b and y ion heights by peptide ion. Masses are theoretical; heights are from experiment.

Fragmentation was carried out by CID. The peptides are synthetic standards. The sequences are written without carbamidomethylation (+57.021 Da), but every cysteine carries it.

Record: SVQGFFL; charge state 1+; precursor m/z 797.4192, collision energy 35
666.325 100 "b6"
519.256 69 "b5"
611.319 67 "y5"
483.260 7 "y4"
372.188 6 "b4"
315.166 4 "b3"
279.170 3 "y2"

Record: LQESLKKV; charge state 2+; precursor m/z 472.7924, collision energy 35
703.435 100 "y6"
242.150 49 "b2"
414.253 43 "b7²⁺"
574.392 29 "y5"
416.250 24 "y7²⁺"
246.181 20 "y2"
371.193 14 "b3"
374.276 10 "y3"
571.309 10 "b5"
458.225 9 "b4"
699.404 6 "b6"
827.499 6 "b7"
487.360 4 "y4"
831.493 4 "y7"
352.221 1 "y6²⁺"

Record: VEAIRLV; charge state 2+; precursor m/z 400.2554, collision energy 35
571.393 100 "y5"
682.425 80 "b6"
341.716 58 "b6²⁺"
229.118 37 "b2"
569.341 16 "b5"
500.355 11 "y4"
118.086 8 "y1"
231.170 8 "y2"
300.155 6 "b3"
350.721 1 "y6²⁺"

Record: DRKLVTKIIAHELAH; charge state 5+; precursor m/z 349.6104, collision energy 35
421.266 100 "b7²⁺"
395.714 76 "y7²⁺"
411.243 75 "y11³⁺"
339.172 62 "y6²⁺"
301.840 60 "y8³⁺"
303.653 54 "y5²⁺"
425.935 48 "b11³⁺"
340.198 43 "y3"
378.221 38 "y10³⁺"
469.241 38 "y4"
452.256 30 "y8²⁺"
318.875 28 "b8³⁺"
227.114 25 "y2"
272.135 24 "b2"
156.077 23 "y1"
400.230 22 "b3"
226.450 19 "y6³⁺"
513.314 15 "b4"
257.161 14 "b4²⁺"
306.695 12 "b5²⁺"
448.938 11 "y12³⁺"
264.145 10 "y7³⁺"
281.180 9 "b7³⁺"
516.303 7 "y9²⁺"
566.827 7 "y10²⁺"
612.383 7 "b5"
380.248 6 "b10³⁺"
477.808 6 "b8²⁺"
713.430 6 "b6"
235.124 5 "y4²⁺"
569.869 4 "b10²⁺"
606.299 4 "y5"
677.337 4 "y6"
170.603 3 "y3²⁺"
200.619 3 "b3²⁺"
357.219 3 "b6²⁺"
204.799 2 "b5³⁺"
506.644 2 "b13³⁺"
356.569 1 "b9³⁺"
543.670 1 "y14³⁺"

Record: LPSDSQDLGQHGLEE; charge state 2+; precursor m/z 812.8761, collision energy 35
739.350 100 "b14²⁺"
756.334 58 "y14²⁺"
769.348 42 "y7"
743.321 40 "b7"
882.432 38 "y8"
674.828 28 "b13²⁺"
618.286 27 "b12²⁺"
584.267 21 "y5"
997.458 20 "y9"
1212.549 17 "y11"
1178.544 15 "b11"
1414.608 14 "y13"
1041.485 11 "b10"
413.203 9 "b4"
856.405 8 "b8"
589.775 7 "b11²⁺"
628.294 7 "b6"
1327.576 7 "y12"
1348.649 7 "b13"
707.808 6 "y13²⁺"
1125.517 6 "y10"
1235.565 5 "b12"
712.326 4 "y6"
385.177 3 "y7²⁺"
447.209 3 "y4"
500.235 3 "b5"
606.778 3 "y11²⁺"
664.292 3 "y12²⁺"
913.426 3 "b9"
277.103 2 "y2"
298.176 2 "b3"
499.233 2 "y9²⁺"

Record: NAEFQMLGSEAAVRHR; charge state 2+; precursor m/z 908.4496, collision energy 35
751.388 100 "y13²⁺"
709.422 36 "y6"
891.403 28 "b8"
815.910 22 "y14²⁺"
821.394 14 "b15²⁺"
851.428 12 "y15²⁺"
638.385 11 "y5"
752.864 11 "b14²⁺"
721.297 10 "b6"
312.178 9 "y2"
613.825 7 "y11²⁺"
677.854 7 "y12²⁺"
838.464 7 "y7"
315.130 5 "b3"
548.305 5 "y10²⁺"
834.381 5 "b7"
462.198 4 "b4"
468.279 4 "y3"
491.762 4 "y9²⁺"
590.257 4 "b5"
567.347 2 "y4"

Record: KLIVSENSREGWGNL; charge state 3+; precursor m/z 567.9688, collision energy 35
785.902 100 "b14²⁺"
787.402 50 "y14²⁺"
700.370 18 "b12²⁺"
728.881 13 "b13²⁺"
514.298 6 "b9²⁺"
546.267 5 "y5"
607.330 4 "b11²⁺"
541.371 3 "b5"
303.166 2 "y3"
436.248 2 "b8²⁺"
454.339 2 "b4"
489.246 2 "y4"
578.820 2 "b10²⁺"
675.310 2 "y6"
516.747 1 "y9²⁺"
670.413 1 "b6"

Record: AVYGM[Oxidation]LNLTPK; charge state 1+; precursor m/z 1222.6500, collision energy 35
979.492 100 "b9"
878.444 48 "b8"
1052.544 34 "y9"
572.340 27 "y5"
651.317 19 "b6"
685.424 19 "y6"
765.360 19 "b7"
889.481 16 "y8"
832.460 11 "y7"
538.233 6 "b5"
1076.544 6 "b10"
458.297 5 "y4"